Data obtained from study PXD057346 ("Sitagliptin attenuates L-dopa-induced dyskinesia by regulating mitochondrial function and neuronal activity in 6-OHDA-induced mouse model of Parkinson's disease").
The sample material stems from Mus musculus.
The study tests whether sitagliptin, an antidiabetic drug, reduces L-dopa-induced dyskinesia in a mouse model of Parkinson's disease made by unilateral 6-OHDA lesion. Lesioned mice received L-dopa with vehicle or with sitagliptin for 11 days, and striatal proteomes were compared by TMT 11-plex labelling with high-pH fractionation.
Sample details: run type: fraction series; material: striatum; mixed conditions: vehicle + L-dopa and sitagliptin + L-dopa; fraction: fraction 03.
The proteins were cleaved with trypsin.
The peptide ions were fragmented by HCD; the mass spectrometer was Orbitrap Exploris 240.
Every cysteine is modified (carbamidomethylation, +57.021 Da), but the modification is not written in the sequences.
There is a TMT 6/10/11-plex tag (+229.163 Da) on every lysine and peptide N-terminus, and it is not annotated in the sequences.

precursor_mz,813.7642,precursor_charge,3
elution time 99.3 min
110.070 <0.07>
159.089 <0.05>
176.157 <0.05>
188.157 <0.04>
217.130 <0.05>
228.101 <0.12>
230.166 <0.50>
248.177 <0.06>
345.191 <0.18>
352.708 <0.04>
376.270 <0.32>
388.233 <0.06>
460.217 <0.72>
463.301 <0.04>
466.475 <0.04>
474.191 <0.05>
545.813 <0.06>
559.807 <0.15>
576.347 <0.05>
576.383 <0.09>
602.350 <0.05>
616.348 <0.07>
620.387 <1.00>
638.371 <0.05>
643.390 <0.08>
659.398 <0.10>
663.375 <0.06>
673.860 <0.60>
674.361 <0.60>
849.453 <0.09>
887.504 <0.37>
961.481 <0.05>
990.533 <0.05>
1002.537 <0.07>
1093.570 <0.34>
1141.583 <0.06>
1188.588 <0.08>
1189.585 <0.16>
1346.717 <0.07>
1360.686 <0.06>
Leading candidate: DDPFGKIDPFGGDPFK 0.99
Molecular formula: C106[13C]12H174N21[15N]3O31 | Precursor mass error: -15.7 ppm | Explained intensity: 78% | Measured neutral mass: 2438.271 Da | Order taken from the database: P3-K6, P9-F10, G11-D13, P14-F15
Peak assignments:
110.070 <0.07> "n/a"
159.089 <0.05> "n/a"
176.157 <0.05> "n/a"
188.157 <0.04> "n/a"
217.130 <0.05> "n/a"
228.101 <0.12> "n/a"
230.166 <0.50> "whole tag"
248.177 <0.06> "n/a"
345.191 <0.18> "b(1)"
352.708 <0.04> "n/a"
376.270 <0.32> "y(1)"
388.233 <0.06> "n/a"
460.217 <0.72> "b(2)"
463.301 <0.04> "n/a"
466.475 <0.04> "n/a"
474.191 <0.05> "int PFGGD"
545.813 <0.06> "n/a"
559.807 <0.15> "b(6)(2+)"
576.347 <0.05> "n/a"
576.383 <0.09> "n/a"
602.350 <0.05> "n/a"
616.348 <0.07> "b(7)(2+)"
620.387 <1.00> "y(3)"
638.371 <0.05> "n/a"
643.390 <0.08> "int GKID"
659.398 <0.10> "int PFGK"
663.375 <0.06> "n/a"
673.860 <0.60> "b(8)(2+)"
674.361 <0.60> "b(8)(2+) M+1"
849.453 <0.09> "y(6)"
887.504 <0.37> "int PFGKID"
961.481 <0.05> "n/a"
990.533 <0.05> "y(14)(2+)"
1002.537 <0.07> "n/a"
1093.570 <0.34> "y(8)"
1141.583 <0.06> "n/a"
1188.588 <0.08> "n/a"
1189.585 <0.16> "n/a"
1346.717 <0.07> "b(8)"
1360.686 <0.06> "n/a"